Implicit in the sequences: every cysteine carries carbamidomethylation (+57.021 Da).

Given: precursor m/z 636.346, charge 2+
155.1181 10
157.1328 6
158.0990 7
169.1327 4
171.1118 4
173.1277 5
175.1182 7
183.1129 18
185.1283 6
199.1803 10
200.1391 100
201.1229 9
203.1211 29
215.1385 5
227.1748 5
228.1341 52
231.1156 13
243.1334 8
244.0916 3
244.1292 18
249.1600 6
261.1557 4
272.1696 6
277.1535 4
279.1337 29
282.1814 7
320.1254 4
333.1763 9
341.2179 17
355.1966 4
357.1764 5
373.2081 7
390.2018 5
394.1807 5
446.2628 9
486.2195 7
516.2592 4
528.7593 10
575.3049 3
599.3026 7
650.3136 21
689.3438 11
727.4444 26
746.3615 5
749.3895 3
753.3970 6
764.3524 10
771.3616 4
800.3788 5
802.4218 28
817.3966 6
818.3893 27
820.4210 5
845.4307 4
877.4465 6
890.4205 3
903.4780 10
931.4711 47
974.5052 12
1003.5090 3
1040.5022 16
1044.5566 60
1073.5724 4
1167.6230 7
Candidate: NIIIENEIGEK
Certainty: 0.99
Mods: none; Formula: C55H94N14O20; Share of listed intensity explained: 48%; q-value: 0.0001; From protein: Uncharacterized protein (aq_378, O66700); Residues: 298-308
Marked peaks: 171.1118 int(IG), 199.1803 int(II-28), 200.1391 a2, 215.1385 int(IE-28), 227.1748 int(II), 228.1341 b2, 243.1334 int(IE), 244.0916 int(EN), 333.1763 y3, 341.2179 b3, 357.1764 int(IEN), 446.2628 y4, 486.2195 int(IENE), 575.3049 y5, 689.3438 y6, 800.3788 y7-18, 818.3893 y7, 931.4711 y8, 1044.5566 y9

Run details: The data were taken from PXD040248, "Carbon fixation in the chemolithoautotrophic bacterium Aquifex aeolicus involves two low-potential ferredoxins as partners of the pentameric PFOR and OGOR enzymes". Species sampled: Aquifex aeolicus. Proteolysis was carried out with trypsin. Note that the data were acquired on Q Exactive with HCD fragmentation.